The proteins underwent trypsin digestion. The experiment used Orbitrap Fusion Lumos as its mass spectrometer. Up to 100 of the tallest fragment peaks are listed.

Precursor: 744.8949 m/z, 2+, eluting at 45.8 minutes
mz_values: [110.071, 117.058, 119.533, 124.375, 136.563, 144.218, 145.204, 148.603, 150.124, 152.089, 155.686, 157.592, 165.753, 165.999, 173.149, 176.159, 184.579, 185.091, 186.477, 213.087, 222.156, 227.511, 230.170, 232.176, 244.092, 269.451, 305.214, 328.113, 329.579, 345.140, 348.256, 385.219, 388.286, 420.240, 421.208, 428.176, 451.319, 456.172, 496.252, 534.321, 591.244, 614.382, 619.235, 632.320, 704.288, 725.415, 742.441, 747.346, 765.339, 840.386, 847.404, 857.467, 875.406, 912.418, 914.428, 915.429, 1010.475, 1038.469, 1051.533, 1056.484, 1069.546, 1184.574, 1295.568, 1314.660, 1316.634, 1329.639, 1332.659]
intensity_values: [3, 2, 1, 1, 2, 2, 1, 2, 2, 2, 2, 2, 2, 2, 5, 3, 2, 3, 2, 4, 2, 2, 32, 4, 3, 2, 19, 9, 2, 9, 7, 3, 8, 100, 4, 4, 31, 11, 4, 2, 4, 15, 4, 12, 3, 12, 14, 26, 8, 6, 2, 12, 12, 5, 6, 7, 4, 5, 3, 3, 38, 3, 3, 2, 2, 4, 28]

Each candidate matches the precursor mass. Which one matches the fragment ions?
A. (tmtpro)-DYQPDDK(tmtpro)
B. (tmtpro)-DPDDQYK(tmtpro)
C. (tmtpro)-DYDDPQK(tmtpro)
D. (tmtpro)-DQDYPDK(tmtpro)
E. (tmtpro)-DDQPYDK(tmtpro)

B
The counts of b and y ions that match are 4 for A, 10 for B, 4 for C, 4 for D and 4 for E.

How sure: firm, 99%
Peak annotations: 451.32: y1 | 614.38: y2 | 742.44: y3 | 857.47: y4 | 1069.55: y6 | 420.24: b1 | 632.32: b3 | 747.35: b4 | 875.41: b5 | 1038.47: b6 | 725.42: y3-NH3 | 1051.53: y6-H2O | 847.40: a5 | 1010.48: a6 | 185.09: internal PD-CO | 213.09: internal PD | 244.09: internal DQ | 328.11: internal PDD | 456.17: internal PDDQ | 619.24: internal PDDQY | 305.21: intact tag